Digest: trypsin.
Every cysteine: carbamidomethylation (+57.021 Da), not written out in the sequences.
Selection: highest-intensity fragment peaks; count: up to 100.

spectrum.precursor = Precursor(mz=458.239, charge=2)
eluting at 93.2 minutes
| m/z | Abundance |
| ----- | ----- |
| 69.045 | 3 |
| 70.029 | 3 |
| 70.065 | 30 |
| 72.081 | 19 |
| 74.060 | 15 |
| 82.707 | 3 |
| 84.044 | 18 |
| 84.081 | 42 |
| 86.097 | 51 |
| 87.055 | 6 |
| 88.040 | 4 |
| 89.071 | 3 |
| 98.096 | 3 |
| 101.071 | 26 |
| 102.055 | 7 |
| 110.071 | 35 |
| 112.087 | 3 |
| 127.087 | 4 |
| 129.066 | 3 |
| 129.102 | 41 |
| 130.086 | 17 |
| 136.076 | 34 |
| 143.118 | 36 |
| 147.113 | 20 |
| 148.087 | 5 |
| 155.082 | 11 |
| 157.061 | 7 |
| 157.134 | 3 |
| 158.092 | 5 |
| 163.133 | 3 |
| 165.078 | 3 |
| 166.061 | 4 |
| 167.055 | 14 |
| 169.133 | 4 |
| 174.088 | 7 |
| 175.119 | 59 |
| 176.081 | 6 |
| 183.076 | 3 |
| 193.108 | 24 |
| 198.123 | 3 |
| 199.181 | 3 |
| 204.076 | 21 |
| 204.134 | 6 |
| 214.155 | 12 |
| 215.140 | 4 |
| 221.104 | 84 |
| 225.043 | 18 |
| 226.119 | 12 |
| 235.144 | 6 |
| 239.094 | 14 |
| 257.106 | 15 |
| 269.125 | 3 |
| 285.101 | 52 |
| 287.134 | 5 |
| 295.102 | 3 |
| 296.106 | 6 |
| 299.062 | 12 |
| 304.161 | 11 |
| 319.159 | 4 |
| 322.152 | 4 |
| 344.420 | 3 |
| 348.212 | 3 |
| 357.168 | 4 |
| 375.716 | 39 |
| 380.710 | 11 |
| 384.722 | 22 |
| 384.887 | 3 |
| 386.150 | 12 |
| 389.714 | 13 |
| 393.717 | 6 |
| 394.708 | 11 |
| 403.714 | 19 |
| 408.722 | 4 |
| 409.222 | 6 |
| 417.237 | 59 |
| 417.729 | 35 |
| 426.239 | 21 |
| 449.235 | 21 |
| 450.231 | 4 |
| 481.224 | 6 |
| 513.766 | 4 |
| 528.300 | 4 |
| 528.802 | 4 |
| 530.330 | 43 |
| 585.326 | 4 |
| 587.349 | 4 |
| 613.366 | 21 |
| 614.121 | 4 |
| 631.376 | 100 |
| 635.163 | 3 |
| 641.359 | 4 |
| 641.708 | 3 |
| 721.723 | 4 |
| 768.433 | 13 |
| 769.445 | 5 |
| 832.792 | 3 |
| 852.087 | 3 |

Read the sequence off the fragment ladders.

In neutral form, the 2+ precursor at m/z 458.239 has a mass of 914.463 Da.

y-ion series, C-terminus onward, starting at 19.018 (water plus a proton):
y1 175.119: +156.101 = R
y2 304.161: +129.042 = E
y4 530.330: +226.169 = a gap consistent with L/I + L/I
y5 631.376: +101.046 = T
y6 768.433: +137.057 = H
From the last y ion to the whole peptide (MH+): 147.04 = M(+15.99)

The b ions, taken from the N-terminus, build up from a proton (1.007):
b2 285.101: +284.094 = possibly H + M(+15.99)
b3 386.150: +101.049 = T

Result: M(+15.99)HT{226.169}ER, incomplete where a mass is shown.

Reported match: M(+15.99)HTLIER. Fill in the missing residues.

Gap 226.169 -> LI (226.168)
The peptide's calculated mass is 914.464 Da.

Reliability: 99%
Peaks accounted for: 74.060 T immonium, 84.044 E-18 immonium, 86.097 L/I immonium, 102.055 E immonium, 110.071 H immonium, 112.087 R-17 immonium, 158.092 y1-17, 175.119 y1, 215.140 internal-TL, 221.104 b2-64, 257.106 a2, 285.101 b2, 287.134 y2-17, 304.161 y2, 322.152 b3-64, 375.716 y6-18^2+, 384.722 y6^2+, 386.150 b3, 426.239 precursor-64^2+, 449.235 precursor-18^2+, 481.224 b4-18, 530.330 y4, 613.366 y5-18, 631.376 y5, 768.433 y6